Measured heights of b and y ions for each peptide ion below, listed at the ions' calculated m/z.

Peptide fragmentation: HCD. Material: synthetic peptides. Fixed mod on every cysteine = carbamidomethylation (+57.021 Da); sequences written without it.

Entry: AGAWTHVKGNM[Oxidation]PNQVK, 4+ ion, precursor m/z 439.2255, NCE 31
129.066 46 b2
147.113 34 y1
200.103 2 b3
246.181 14 y2
293.171 16 y5++
374.240 6 y3
423.224 12 y11+++
454.741 2 b9++
456.907 14 y12+++
488.283 11 y4
516.269 16 y9++
518.933 18 y13+++
542.612 11 y14+++
561.619 31 y15+++
565.803 22 y10++
585.336 100 y5
634.332 59 y11++
684.856 55 y12++
690.828 3 b13++
777.896 14 y13++
903.435 21 y8
1031.530 23 y9
1130.599 10 y10

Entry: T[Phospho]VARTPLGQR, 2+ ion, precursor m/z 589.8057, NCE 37
175.119 37 y1
285.672 2 y5++
303.178 3 y2
360.199 6 y3
414.246 3 y7++
449.764 9 y8++
473.283 3 y4
499.299 100 y9++
570.336 36 y5
671.383 30 y6

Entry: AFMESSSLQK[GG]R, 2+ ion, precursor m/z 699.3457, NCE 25
175.119 10 y1
219.113 46 b2
350.153 21 b3
417.257 14 y2
460.251 7 y7++
479.196 16 b4
524.773 12 y8++
545.315 28 y3
566.228 6 b5
590.293 72 y9++
653.260 3 b6
658.399 20 y4
663.827 18 y10++
740.292 2 b7
745.432 38 y5
832.464 51 y6
853.376 2 b8
919.496 100 y7
981.435 2 b9
1048.538 68 y8
1179.579 43 y9
1223.573 5 b10

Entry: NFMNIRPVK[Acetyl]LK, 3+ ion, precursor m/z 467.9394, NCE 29
147.113 10 y1
260.197 5 y2
262.119 6 b2
313.715 3 y5++
391.766 9 y6++
393.159 1 b3
430.302 4 y3
448.308 12 y7++
505.329 71 y8++
570.850 100 y9++
626.424 11 y5
644.384 26 y10++
782.525 1 y6
1009.652 1 y8

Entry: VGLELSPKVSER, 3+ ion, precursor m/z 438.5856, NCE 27
157.097 6 b2
175.119 2 y1
358.208 7 y6++
391.194 3 y3
401.725 8 y7++
458.267 10 y8++
490.262 3 y4
522.788 19 y9++
579.330 25 y10++
599.340 3 b6
607.841 100 y11++
618.357 1 y5
715.410 17 y6
802.442 10 y7
915.526 5 y8
1044.568 2 y9

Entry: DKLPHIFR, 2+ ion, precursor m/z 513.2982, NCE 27
175.119 5 y1
244.129 20 b2
286.669 4 y4++
322.187 3 y2
335.195 11 y5++
357.213 27 b3
391.737 8 y6++
435.271 2 y3
455.785 11 y7++
572.330 5 y4
669.383 100 y5
782.467 15 y6

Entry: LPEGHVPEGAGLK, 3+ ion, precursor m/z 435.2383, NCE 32
147.113 12 y1
211.144 2 b2
260.197 2 y2
267.637 3 b5++
317.218 7 y3
336.190 46 y7++
385.724 1 y8++
388.255 3 y4
445.277 20 y5
454.253 3 y9++
482.764 7 y10++
534.267 16 b5
547.285 9 y11++
574.320 14 y6
595.812 23 y12++
633.336 3 b6
671.372 100 y7
770.441 14 y8
907.500 2 y9
964.521 6 y10
1044.511 3 b11
1093.564 2 y11

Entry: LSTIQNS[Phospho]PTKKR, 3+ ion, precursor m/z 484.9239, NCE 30
175.119 20 y1
201.123 28 b2
303.214 10 y2
315.208 6 y5++
455.729 10 y7++
519.758 20 y8++
576.300 44 y9++
626.824 82 y10++
629.409 19 y5
670.340 100 y11++
910.451 7 y7

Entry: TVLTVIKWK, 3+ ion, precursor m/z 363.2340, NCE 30
147.113 14 y1
201.123 75 b2
287.689 3 y4++
314.207 25 b3
333.192 100 y2
337.223 18 y5++
387.747 27 y6++
415.255 3 b4
444.289 22 y7++
461.287 67 y3
574.371 91 y4
673.440 85 y5
774.487 93 y6
887.571 7 y7

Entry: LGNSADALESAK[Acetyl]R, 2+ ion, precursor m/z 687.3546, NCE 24
171.113 5 b2
175.119 14 y1
285.156 19 b3
345.224 11 y2
372.188 17 b4
416.262 14 y3
443.225 16 b5
503.294 54 y4
545.280 1 y10++
558.252 22 b6
602.302 19 y11++
629.289 12 b7
630.813 13 y12++
632.336 87 y5
742.373 12 b8
745.420 69 y6
816.457 57 y7
871.416 12 b9
931.484 100 y8
958.448 3 b10
1002.521 51 y9
1029.485 3 b11
1089.553 29 y10
1199.590 5 b12
1203.596 4 y11
1260.618 7 y12

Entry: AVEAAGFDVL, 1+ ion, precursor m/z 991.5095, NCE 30
171.113 60 b2
300.155 91 b3
371.193 100 b4
442.230 41 b5
499.251 43 b6
646.320 21 b7
761.346 33 b8
860.415 10 b9